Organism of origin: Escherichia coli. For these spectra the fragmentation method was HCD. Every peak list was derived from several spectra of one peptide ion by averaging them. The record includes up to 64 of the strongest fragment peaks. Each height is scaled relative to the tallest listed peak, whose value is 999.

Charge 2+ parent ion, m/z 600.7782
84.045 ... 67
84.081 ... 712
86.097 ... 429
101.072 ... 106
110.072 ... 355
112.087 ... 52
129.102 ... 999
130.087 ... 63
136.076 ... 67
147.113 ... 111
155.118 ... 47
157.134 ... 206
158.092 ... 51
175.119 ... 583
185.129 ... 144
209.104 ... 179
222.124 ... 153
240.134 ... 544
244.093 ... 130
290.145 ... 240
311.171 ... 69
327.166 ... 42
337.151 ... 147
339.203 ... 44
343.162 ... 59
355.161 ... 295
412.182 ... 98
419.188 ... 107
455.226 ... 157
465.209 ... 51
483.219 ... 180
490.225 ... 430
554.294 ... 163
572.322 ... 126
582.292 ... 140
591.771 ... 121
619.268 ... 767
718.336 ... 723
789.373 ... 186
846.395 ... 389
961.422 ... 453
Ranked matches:
#1 E[Glu->pyro-Glu]KDGAVEAEDR [near certain]
PTMs: cyclisation to pyroglutamate on E1
Theoretical neutral mass: 1199.5418 Da
Explained intensity: 71%
Organism: Escherichia coli
Order not fixed by the main ion series: E1-K2
Interpreted peaks: 619.268 [y5] | 718.336 [y6] | 84.081 [imm(K-NH3)] | 175.119 [y1] | 240.134 [b2] | 961.422 [y9] | 490.225 [y4] | 846.395 [y8] | 355.161 [b3] | 290.145 [y2] | 789.373 [y7] | 483.219 [b5] | 554.294 [a6] | 455.226 [a5] | 222.124 [b2-H2O] | 337.151 [b3-H2O] | 582.292 [b6] | 244.093 [int. DGA] | 591.771 [precursor-H2O²⁺] | 419.188 [y3] | 412.182 [b4] | 84.045 [a1] | 343.162 [int. DGAV] | 112.087 [imm(R-NH3)] | 158.092 [y1-NH3] | 465.209 [b5-H2O] | 327.166 [a3]